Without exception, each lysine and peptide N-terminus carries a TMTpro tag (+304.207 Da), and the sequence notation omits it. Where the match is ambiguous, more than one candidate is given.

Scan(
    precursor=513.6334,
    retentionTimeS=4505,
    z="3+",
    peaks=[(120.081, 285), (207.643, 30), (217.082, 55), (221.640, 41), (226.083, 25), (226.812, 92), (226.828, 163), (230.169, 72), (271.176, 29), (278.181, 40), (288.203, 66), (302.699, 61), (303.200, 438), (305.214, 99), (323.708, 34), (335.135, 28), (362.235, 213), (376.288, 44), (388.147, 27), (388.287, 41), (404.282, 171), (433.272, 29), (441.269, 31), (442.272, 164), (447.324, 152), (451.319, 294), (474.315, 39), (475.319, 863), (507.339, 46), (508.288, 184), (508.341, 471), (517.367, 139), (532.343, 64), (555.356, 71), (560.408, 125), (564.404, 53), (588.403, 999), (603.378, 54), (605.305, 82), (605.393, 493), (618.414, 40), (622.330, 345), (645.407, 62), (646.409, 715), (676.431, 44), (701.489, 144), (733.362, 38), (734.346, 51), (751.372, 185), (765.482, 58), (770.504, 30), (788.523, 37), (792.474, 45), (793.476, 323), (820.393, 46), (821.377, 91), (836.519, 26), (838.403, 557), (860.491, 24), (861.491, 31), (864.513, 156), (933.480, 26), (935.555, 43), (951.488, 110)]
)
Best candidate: GLLLSENGYLR
Confidence: 99%
Alternatives: none
Modified residues: only the fixed ones
Chemical formula: C63[13C]7H116N16[15N]2O20
Calculated monoisotopic mass: 1537.8789 Da
Bond coverage: 8 of 10
Observed mass: 1537.878 Da
Stretches of unproven order: G8-Y9, L10-R11
Assigned peaks: 288.203 [y2], 508.288 [y4], 622.330 [y5], 751.372 [y6], 838.403 [y7], 951.488 [y8], 362.235 [b1], 475.319 [b2], 588.403 [b3], 701.489 [b4], 788.523 [b5], 271.176 [y2-17], 605.305 [y5-17], 733.362 [y6-18], 734.346 [y6-17], 820.393 [y7-18], 821.377 [y7-17], 933.480 [y8-18], 770.504 [b5-18], 447.324 [a2], 560.408 [a3], 217.082 [int SE], 335.135 [int NGY], 388.147 [int SENG], 305.214 [tag ion]
Probable second peptide in the scan: VLEFAAPGK, charge 3, m/z 513.98; its peaks: 451.319 [y1], 508.341 [y2], 517.367 [b2], 605.393 [y3], 646.409 [b3], 676.431 [y4], 793.476 [b4], 864.513 [b5], 935.555 [b6]

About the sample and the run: Proteolysis: trypsin. The spectra were recorded on Orbitrap Fusion Lumos.